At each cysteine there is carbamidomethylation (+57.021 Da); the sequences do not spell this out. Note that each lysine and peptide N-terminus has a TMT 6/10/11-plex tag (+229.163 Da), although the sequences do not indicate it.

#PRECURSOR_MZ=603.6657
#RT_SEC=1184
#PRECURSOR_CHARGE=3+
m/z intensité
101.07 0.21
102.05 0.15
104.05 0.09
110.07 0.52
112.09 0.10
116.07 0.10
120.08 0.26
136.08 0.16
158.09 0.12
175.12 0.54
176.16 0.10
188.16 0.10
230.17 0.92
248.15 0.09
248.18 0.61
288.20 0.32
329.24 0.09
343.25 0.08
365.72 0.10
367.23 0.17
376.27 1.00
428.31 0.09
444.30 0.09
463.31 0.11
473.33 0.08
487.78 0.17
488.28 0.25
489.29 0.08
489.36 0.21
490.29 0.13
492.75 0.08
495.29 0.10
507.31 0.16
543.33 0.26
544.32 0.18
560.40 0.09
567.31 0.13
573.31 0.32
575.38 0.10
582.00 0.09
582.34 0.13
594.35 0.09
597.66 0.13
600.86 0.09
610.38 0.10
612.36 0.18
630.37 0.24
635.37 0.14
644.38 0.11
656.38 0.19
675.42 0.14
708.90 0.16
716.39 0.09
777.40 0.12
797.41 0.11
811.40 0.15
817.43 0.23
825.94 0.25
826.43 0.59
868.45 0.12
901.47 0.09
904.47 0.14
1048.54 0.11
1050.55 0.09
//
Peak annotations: y1 +R (175.12) | b4++ (487.78) | b5++ +I (544.32) | b6++ +I (600.86) | b7++ +S (644.38) | b8++ +E (708.90) | y1-NH3 (158.09) | y7-H2O (817.43) | b7-H2O++ (635.37) | p-H2O+++ (597.66) | imm. E (102.05) | imm. M (104.05) | imm. R-NH3 (112.09) | cleaved tag (230.17)
Match: EKEEIISEMSR
ID confidence: 80%
Observed mass: 1807.975 Da

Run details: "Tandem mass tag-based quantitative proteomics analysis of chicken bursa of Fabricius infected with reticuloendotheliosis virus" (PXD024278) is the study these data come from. Taxon: Gallus gallus. The sample: strain: specific-pathogen-free chicken; material: bursa of Fabricius; fraction: 5. The proteins underwent trypsin digestion. The mass spectrometer used was Q Exactive Plus, with HCD as the fragmentation method.